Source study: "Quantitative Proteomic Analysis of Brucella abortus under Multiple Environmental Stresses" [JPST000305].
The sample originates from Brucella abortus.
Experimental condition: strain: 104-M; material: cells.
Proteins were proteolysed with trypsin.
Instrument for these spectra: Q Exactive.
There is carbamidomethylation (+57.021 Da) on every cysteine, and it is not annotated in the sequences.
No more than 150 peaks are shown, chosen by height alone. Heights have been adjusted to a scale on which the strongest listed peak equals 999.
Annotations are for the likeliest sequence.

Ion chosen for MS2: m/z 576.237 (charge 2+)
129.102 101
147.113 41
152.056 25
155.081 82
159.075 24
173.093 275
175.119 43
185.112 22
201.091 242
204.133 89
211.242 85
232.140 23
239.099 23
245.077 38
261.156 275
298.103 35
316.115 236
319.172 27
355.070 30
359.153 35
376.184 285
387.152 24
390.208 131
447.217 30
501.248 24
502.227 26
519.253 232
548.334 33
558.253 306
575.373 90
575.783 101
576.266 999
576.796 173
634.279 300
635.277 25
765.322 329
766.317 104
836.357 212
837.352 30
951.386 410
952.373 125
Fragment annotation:
159.075  AS internal
173.093  a2
175.119  y1
201.091  b2
232.140  y2
245.077  ED internal
298.103  b3-18
316.115  b3
319.172  y3
387.152  b4
390.208  y4
501.248  y5-18
502.227  y5-17
519.253  y5
634.279  y6
635.277  y6+i
765.322  y7
836.357  y8
951.386  y9
Leading candidate: AEDAMDEASGR
Probability: 99%
Theoretical neutral mass: 1150.4561 Da
Explained intensity: 46%
Bond coverage: 9 of 10
From protein: DUF883 domain-containing protein (BruAb1_1188, Q57CV8)
Protein's organism: Brucella abortus
Measured neutral mass: 1150.459 Da
Residues whose order the peaks leave open: A1-E2